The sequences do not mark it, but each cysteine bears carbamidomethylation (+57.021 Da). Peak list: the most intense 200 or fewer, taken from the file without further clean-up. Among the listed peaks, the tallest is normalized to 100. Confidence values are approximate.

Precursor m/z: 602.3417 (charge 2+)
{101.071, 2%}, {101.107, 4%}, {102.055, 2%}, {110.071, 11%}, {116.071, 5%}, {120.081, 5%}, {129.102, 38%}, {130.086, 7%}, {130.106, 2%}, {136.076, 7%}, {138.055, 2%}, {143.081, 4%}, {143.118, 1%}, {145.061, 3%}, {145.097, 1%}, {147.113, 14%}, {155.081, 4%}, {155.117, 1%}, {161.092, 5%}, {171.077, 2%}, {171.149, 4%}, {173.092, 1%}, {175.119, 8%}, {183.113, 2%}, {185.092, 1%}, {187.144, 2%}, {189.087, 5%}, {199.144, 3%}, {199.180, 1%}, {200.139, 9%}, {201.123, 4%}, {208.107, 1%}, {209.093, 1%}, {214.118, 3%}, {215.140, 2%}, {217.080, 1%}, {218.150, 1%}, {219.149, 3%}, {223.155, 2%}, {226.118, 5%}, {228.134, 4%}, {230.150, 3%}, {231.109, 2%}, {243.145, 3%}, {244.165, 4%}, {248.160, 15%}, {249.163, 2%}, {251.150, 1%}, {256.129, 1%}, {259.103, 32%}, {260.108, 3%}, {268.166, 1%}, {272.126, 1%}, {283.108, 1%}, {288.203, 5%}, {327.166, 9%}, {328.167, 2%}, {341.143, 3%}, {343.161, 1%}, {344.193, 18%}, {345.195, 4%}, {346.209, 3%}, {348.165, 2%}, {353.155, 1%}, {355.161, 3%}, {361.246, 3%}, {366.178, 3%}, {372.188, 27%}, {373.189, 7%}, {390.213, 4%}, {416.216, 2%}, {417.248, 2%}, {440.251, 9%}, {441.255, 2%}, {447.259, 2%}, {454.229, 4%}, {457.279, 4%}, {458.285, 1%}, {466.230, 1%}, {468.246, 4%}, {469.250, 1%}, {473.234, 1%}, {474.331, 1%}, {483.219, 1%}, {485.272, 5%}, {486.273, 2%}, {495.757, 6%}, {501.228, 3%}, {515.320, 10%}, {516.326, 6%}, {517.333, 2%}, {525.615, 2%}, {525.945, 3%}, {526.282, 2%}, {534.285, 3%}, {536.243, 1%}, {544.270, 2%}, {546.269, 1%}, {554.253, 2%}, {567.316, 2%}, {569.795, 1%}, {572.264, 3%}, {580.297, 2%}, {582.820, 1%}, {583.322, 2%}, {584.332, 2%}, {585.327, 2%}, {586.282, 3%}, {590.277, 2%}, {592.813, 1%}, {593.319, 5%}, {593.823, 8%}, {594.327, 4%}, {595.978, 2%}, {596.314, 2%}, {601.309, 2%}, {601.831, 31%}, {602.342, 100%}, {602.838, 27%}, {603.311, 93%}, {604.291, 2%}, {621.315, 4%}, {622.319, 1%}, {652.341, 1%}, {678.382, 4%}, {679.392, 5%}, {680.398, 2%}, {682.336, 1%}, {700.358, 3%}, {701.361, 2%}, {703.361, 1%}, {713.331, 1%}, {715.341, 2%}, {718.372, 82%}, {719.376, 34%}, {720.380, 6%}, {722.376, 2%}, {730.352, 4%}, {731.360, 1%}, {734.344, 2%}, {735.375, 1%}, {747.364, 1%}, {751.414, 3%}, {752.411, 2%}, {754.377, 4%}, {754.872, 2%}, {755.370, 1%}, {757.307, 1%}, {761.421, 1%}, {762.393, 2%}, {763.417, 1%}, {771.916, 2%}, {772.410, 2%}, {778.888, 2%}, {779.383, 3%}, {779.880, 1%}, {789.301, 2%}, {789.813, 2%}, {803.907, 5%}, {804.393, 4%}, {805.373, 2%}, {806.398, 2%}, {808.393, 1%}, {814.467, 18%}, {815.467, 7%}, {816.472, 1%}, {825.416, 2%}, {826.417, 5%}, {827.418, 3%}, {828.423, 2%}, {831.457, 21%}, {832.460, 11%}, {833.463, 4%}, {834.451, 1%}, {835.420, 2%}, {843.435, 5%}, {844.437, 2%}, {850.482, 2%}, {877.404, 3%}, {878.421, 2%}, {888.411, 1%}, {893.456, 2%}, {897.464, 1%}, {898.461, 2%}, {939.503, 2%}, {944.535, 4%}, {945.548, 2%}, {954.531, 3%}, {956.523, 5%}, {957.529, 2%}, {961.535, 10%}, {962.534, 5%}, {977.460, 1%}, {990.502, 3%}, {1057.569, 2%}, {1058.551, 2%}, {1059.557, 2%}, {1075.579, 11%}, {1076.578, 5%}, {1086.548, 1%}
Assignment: KNFPNEIITK
Reliability: 99%
Mods: none
Chemical formula: C55H90N14O16
Calculated mass: 1202.6659 Da
Matched intensity: 32%
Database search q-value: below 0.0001
Observed mass: 1202.669 Da
Residues the ladder does not order: P4-E6
Fragment matches: {"147.113": "y1", "248.160": "y2", "361.246": "y3", "474.331": "y4", "814.467": "y7", "961.535": "y8", "1075.579": "y9", "243.145": "b2", "390.213": "b3", "730.352": "b6", "843.435": "b7", "956.523": "b8", "1057.569": "b9", "129.102": "y1-H2O", "130.086": "y1-NH3", "230.150": "y2-H2O", "1058.551": "y9-NH3", "226.118": "b2-NH3", "713.331": "b6-NH3", "826.417": "b7-NH3", "101.107": "a1", "593.823": "parent-NH3++", "602.342": "parent++", "341.143": "int(PNE)", "454.229": "int(PNEI)", "567.316": "int(PNEII)", "102.055": "immonium E", "120.081": "immonium F", "130.106": "y1-H2O 13C", "249.163": "y2 13C", "594.327": "parent-NH3++ 13C", "602.838": "parent++ 13C", "731.360": "b6 13C", "815.467": "y7 13C", "816.472": "y7 13C2", "827.418": "b7-NH3 13C", "828.423": "b7-NH3 13C2", "844.437": "b7 13C", "957.529": "b8 13C", "962.534": "y8 13C", "1059.557": "y9-NH3 13C", "1076.578": "y9 13C"}
Apparently also in the isolation window: STTDKAEATAM(ox)YPGITK, 3+, precursor 600.96. Ions: b2 189.087, y5 515.320, b6 604.291, y6 678.382, y7 825.416

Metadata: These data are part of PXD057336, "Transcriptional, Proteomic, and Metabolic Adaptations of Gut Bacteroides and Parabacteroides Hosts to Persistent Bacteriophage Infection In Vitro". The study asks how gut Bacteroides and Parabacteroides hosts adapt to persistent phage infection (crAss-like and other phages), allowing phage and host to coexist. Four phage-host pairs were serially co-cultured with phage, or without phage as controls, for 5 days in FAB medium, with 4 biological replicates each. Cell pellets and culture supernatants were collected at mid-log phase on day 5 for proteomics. Protein cleavage by trypsin. Acquisition details: instrument Orbitrap Exploris 480, fragmentation HCD.